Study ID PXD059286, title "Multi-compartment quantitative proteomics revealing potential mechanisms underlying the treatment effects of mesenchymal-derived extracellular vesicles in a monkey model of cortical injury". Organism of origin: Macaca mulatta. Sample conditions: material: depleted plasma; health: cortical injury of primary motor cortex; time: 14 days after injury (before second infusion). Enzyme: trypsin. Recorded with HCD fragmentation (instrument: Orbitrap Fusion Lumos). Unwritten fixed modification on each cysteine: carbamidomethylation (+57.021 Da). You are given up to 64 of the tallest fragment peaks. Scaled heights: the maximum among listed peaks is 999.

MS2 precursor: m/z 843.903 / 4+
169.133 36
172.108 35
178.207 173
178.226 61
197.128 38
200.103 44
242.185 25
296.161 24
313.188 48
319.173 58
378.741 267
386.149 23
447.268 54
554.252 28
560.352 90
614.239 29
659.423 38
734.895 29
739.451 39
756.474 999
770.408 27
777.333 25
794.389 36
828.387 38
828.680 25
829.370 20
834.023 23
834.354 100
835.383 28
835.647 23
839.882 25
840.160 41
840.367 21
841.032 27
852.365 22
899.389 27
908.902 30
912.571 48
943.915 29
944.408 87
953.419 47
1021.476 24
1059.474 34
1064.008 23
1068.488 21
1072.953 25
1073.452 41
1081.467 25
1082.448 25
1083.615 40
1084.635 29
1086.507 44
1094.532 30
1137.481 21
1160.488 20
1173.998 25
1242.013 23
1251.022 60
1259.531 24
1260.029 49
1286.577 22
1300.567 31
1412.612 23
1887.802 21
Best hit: QALEEFQKEVSSCHCAPCQGNGVPVLKGSR
Confidence: 0.90
PTMs: only the fixed ones; Calculated monoisotopic mass: 3371.5809 Da; Explained intensity: 69%; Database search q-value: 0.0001; Neutral mass: 3371.583 Da; Residues the ladder does not order: Q1-A2, E4-C15, P17-C18, Q19-G20, G28-R30
Fragment assignments: 169.133 int(VP-28), 172.108 a2, 197.128 int(VP), 200.103 b2, 242.185 int(LK), 296.161 b3-17, 313.188 b3, 319.173 y3, 378.741 y7(2+), 386.149 int(PCQ), 447.268 y4, 554.252 b5-17, 560.352 y5, 614.239 int(PCQGNG), 659.423 y6, 734.895 y14(2+), 739.451 y7-17, 756.474 y7, 770.408 y15(2+), 828.387 b7-18, 829.370 b7-17, 912.571 y9, 943.915 b16-18(2+), 944.408 b16-17(2+), 1072.953 b18-17(2+), 1073.452 b18-17(2+)+i, 1081.467 b18(2+), 1086.507 b9-17, 1173.998 b20(2+), 1251.022 b22-17(2+), 1259.531 b22(2+), 1260.029 b22(2+)+i, 1887.802 b16-17